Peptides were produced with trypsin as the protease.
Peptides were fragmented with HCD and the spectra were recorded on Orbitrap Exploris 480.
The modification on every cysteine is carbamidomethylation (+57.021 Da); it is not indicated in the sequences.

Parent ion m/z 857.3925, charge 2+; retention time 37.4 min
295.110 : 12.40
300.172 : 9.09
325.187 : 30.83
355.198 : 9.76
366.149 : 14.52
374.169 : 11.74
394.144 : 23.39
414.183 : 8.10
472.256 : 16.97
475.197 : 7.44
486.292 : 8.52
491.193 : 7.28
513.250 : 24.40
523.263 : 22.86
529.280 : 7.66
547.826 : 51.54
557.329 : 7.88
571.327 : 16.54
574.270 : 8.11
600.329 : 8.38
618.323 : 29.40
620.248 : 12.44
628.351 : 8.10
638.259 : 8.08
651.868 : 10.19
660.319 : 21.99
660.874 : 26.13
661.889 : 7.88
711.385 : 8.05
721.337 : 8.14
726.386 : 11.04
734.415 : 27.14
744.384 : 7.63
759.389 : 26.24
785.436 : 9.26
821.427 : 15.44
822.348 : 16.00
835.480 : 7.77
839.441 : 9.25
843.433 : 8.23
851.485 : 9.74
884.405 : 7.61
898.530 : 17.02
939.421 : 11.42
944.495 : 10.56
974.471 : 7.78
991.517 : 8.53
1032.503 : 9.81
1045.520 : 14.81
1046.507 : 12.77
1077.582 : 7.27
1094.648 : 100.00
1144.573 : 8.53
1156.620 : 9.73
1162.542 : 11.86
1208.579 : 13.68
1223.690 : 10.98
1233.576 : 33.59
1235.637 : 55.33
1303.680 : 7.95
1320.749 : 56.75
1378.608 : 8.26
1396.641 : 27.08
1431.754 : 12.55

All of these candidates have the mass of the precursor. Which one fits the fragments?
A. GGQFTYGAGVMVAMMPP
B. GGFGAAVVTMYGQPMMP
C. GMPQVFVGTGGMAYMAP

Option: C; peptide: GMPQVFVGTGGMAYMAP.

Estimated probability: 99%
Ions assigned: 414.183 -> b4 | 513.250 -> b5 +V | 660.319 -> b6 +F | 759.389 -> b7 +V | 974.471 -> b10 +GTG | 1162.542 -> b12 +GM | 1233.576 -> b13 +A | 1396.641 -> b14 +Y